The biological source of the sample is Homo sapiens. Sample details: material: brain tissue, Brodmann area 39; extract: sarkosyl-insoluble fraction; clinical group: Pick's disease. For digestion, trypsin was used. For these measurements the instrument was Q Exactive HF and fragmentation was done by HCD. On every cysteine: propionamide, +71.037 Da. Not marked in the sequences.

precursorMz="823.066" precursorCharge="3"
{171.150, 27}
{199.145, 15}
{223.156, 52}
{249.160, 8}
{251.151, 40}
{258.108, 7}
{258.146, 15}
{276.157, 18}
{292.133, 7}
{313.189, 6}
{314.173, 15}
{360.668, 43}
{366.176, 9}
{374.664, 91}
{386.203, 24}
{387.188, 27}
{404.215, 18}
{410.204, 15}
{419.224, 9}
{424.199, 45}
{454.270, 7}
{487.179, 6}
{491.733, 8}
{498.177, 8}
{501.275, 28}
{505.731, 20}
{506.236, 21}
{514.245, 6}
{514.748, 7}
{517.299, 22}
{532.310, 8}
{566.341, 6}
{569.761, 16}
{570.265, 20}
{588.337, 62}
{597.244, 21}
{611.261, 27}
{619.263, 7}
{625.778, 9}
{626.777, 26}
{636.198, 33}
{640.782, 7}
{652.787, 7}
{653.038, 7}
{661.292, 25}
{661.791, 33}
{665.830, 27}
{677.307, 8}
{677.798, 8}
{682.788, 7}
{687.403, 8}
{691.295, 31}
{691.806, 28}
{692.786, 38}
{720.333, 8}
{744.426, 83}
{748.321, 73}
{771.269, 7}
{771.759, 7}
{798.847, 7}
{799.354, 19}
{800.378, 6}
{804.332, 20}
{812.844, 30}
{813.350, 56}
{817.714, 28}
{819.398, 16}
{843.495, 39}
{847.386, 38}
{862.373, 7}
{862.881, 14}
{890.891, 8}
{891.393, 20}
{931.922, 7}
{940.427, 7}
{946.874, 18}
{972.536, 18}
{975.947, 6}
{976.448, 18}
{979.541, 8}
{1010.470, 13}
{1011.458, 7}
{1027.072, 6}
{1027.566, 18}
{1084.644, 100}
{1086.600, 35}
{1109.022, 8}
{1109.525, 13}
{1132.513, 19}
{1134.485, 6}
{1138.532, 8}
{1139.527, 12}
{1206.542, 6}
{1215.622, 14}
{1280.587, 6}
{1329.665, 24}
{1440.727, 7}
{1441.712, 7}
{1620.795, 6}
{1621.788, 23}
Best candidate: HIDCAHVYQNENEVGVAIQEK
Certainty: fairly confident
Competing matches: n/a
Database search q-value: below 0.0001
Organism: Homo sapiens
Order taken from the database: H1-I2, C4-A5, E20-K21
What each peak is: 223.156 = a2 | 251.151 = b2 | 258.108 = internal QE | 258.146 = y2-18 | 276.157 = y2 | 313.189 = internal AIQ | 366.176 = b3 | 374.664 = b6^2 | 386.203 = y3-18 | 387.188 = y3-17 | 404.215 = y3 | 424.199 = b7^2 | 487.179 = internal NENE | 498.177 = internal DCAH | 505.731 = b8^2 | 506.236 = b8^2 M+1 | 517.299 = y4 | 569.761 = b9^2 | 570.265 = b9^2 M+1 | 588.337 = y5 | 611.261 = b5 | 626.777 = b10^2 | 682.788 = b11-17^2 | 687.403 = y6 | 691.295 = b11^2 | 744.426 = y7 | 748.321 = b6 | 804.332 = b13-17^2 | 812.844 = b13^2 | 813.350 = b13^2 M+1 | 819.398 = a7 | 843.495 = y8 | 847.386 = b7 | 862.373 = b14^2 | 890.891 = b15^2 | 931.922 = b16-17^2 | 940.427 = b16^2 | 972.536 = y9 | 975.947 = b17^2 | 1109.022 = y19^2 | 1109.525 = y19^2 M+1 | 1215.622 = y11 | 1329.665 = y12 | 1620.795 = y14